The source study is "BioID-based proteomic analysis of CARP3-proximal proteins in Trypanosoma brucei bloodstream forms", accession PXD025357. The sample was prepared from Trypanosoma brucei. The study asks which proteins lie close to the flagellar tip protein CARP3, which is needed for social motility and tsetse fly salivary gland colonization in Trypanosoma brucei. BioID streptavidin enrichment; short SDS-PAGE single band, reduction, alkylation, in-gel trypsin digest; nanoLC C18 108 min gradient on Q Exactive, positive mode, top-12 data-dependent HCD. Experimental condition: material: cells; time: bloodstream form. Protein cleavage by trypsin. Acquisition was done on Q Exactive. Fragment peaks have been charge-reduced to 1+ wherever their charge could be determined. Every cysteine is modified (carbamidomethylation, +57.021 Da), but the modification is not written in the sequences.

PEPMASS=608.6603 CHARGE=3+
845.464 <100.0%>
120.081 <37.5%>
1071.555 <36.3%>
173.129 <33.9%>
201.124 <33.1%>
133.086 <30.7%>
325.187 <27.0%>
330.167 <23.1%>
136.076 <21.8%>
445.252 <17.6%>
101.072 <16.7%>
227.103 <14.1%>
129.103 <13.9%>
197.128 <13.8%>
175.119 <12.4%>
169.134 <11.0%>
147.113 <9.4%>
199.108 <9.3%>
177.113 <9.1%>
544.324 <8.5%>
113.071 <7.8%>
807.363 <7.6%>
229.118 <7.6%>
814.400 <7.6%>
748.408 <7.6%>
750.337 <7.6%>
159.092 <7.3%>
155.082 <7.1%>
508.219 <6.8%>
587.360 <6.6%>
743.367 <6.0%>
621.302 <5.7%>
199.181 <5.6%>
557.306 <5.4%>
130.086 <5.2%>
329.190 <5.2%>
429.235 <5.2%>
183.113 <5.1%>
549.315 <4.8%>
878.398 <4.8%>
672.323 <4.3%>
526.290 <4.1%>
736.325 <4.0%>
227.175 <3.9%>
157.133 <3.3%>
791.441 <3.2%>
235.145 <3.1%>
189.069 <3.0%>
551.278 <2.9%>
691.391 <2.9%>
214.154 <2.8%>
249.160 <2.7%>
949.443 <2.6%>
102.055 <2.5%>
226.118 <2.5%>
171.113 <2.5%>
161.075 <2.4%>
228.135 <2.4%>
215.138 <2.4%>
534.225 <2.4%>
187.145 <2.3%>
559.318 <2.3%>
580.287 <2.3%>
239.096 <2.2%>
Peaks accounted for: 175.119 (y1), 445.252 (y4), 544.324 (y5), 691.391 (y6), 748.408 (y7), 845.464 (y8), 1071.555 (y10), 201.124 (b2), 330.167 (b3), 429.235 (b4), 526.290 (b5), 183.113 (b2-H2O), 173.129 (a2), 155.082 (int PG), 169.134 (int VP-CO), 197.128 (int VP), 199.108 (int PE-CO), 226.118 (int QP), 227.103 (int PE), 228.135 (int VQ), 229.118 (int EV), 325.187 (int PVQ), 557.306 (int PGFVGV), 101.072 (imm(Q)), 102.055 (imm(E)), 120.081 (imm(F))
Proposed sequence: SLEVPVQPEPGFVGVNR, 99%
Mods: none | Molecular formula: C82H130N22O25 | Precursor error: +0.7 ppm | Bonds covered: 11 of 16 | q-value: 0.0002 | From protein: Flagellar radial spoke component, putative (Tb11.02.2060, Q385W9) | Taxon: Trypanosoma brucei | Residues whose order the peaks leave open: S1-L2, V6-Q7, P8-E9, G14-N16